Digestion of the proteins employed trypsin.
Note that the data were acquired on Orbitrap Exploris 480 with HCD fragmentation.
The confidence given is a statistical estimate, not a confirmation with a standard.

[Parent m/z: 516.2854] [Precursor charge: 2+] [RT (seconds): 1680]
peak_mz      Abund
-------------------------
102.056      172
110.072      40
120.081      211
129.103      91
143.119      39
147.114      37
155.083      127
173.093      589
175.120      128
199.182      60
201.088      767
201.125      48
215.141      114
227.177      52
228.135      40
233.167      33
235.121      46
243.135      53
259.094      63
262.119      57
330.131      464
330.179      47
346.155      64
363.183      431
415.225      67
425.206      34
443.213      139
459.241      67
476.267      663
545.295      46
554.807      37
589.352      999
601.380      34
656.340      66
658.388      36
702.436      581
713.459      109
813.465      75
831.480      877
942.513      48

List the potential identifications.
1. AEEIILGMR - 99%

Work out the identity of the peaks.
175.120 (y1) | 363.183 (y3) | 476.267 (y4) | 589.352 (y5) | 702.436 (y6) | 831.480 (y7) | 201.088 (b2) | 330.131 (b3) | 443.213 (b4) | 346.155 (y3-NH3) | 459.241 (y4-NH3) | 813.465 (y7-H2O) | 942.513 (y8-H2O) | 425.206 (b4-H2O) | 173.093 (a2) | 199.182 (internal II-CO) | 215.141 (internal EI-CO) | 227.177 (internal II) | 243.135 (internal EI) | 259.094 (internal EE) | 102.056 (immonium E)